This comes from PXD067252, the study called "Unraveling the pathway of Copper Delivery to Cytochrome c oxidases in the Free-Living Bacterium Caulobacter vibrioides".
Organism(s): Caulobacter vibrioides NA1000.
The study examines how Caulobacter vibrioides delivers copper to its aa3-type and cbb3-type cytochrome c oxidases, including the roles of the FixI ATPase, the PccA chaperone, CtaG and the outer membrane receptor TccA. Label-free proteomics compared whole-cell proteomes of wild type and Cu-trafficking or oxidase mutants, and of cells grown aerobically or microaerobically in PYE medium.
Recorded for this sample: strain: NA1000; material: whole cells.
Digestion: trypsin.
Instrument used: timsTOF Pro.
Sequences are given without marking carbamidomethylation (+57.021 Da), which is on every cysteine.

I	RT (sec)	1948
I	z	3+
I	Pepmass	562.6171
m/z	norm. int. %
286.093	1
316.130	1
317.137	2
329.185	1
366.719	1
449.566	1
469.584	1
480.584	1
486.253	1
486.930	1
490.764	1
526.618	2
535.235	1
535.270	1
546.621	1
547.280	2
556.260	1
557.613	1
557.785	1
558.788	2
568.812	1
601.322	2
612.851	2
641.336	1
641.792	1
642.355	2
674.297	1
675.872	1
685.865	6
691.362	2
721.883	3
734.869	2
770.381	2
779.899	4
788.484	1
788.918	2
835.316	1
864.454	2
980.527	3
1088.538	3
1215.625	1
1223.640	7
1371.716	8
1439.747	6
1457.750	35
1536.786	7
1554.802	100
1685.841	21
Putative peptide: MPSFSRPLEESLHR
Probability: 99%
Molecular formula: C73H116N22O22S; Calculated monoisotopic mass: 1684.8355 Da; Backbone bonds with an ion: 8 of 13; Source protein: ATP-dependent clp protease ATP-binding subunit ClpA (clpA, A0A0H3C9D6); Residues: 1-14; Protein's organism: Caulobacter vibrioides; Measured neutral mass: 1684.829 Da; Order taken from the database: P7-L8, E10-R14
Fragment matches: y5 at 641.34 | y6 at 770.38 | y8 at 980.53 | y8^2 at 490.76 | y9^2 at 568.81 | y10 at 1223.64 | y11^2 at 685.87 | y12 at 1457.75 | y13 at 1554.80 | b3 at 316.13 | y12-H2O at 1439.75 | y13-H2O at 1536.79 | parent at 1685.84 | int. PLEES at 556.26